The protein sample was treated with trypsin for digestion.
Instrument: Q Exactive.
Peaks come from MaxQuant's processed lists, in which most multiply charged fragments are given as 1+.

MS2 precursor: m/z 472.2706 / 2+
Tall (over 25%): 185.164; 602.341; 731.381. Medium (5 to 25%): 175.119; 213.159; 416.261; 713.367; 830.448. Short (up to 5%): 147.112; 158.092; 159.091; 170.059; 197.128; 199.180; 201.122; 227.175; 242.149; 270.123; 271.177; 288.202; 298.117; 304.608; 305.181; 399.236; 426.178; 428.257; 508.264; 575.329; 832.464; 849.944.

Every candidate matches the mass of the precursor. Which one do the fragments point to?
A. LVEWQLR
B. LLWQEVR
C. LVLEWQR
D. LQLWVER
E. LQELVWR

The answer is A.

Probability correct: 0.99
Explained peaks: 158.092 y1-17, 159.091 imm. W, 175.119 y1, 185.164 a2, 213.159 b2, 242.149 int(QL), 271.177 y2-17, 288.202 y2, 399.236 y3-17, 416.261 y3, 602.341 y4, 713.367 y5-18, 731.381 y5, 830.448 y6